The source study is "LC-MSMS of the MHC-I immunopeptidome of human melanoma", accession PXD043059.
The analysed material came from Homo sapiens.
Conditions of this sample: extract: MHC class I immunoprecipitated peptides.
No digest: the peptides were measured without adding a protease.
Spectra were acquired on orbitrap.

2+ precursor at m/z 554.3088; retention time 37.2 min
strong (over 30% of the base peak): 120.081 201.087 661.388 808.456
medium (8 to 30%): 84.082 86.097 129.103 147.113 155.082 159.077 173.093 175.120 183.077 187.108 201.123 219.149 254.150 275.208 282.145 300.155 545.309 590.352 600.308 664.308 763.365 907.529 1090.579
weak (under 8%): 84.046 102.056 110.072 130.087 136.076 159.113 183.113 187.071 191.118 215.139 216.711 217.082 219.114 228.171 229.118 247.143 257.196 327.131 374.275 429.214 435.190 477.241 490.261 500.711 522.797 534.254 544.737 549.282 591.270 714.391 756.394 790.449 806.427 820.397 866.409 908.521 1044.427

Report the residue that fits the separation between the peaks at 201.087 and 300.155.
It works out to 99.068, which fits valine (V) (residue mass 99.068).

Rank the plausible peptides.
EAVFASEVKK (99%)

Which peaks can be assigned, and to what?
147.113: y1, 275.208: y2, 374.275: y3, 590.352: y5, 661.388: y6, 808.456: y7, 907.529: y8, 201.087: b2, 300.155: b3, 129.103: y1-H2O, 130.087: y1-NH3, 257.196: y2-H2O, 790.449: y7-H2O, 183.077: b2-H2O, 282.145: b3-H2O, 429.214: b4-H2O, 102.056: a1, 173.093: a2, 159.077: int(AS), 191.118: int(FA-CO), 201.123: int(EV-CO), 217.082: int(SE), 219.114: int(FA), 219.149: int(VF-CO), 228.171: int(VK), 229.118: int(EV), 247.143: int(VF), 435.190: int(FASE), 84.046: Imm-E-H2O, 84.082: Imm-K-NH3, 120.081: Imm-F

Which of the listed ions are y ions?
y1, y2, y3, y5, y6, y7 and y8.

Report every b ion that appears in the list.
b2 and b3.